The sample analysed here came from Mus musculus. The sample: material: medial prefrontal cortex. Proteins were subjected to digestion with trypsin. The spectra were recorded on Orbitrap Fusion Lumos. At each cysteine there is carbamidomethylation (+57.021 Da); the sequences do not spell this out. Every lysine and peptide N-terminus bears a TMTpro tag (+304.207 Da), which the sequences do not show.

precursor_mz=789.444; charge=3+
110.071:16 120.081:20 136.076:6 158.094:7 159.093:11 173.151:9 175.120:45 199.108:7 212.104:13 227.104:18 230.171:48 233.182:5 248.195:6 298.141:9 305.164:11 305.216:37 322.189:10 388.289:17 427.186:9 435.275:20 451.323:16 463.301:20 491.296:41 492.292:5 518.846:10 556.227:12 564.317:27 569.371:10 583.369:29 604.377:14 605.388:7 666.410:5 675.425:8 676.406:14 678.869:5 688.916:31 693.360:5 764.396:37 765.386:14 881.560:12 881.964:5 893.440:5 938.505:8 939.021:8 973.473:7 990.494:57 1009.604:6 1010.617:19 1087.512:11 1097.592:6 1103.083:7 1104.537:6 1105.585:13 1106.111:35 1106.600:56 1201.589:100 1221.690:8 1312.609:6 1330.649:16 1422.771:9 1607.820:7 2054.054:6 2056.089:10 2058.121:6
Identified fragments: immonium F = 120.081, y1-NH3 = 158.094, immonium W = 159.093, y1 = 175.120, int EP-CO = 199.108, int PN = 212.104, int EP = 227.104, int PEA = 298.141, y2-NH3 = 305.164, intact tag = 305.216, y2 = 322.189, int PEAE = 427.186, y3 = 435.275, a1 = 463.301, b1 = 491.296, b3++ = 518.846, int PEAEE = 556.227, y4 = 564.317, b4++ = 583.369, b2 = 604.377, b6++ = 688.916, y5 = 693.360, y6 = 764.396, y12++ = 881.964, y7 = 893.440, y8-NH3 = 973.473, y8 = 990.494, y9-NH3 = 1087.512, y9 = 1104.537, y10 = 1201.589
Candidate: WLKEPNPEAEELFR
Posterior probability: 0.99
Bond coverage: 13 of 13; Precursor neutral mass: 2365.310 Da; Order taken from the database: none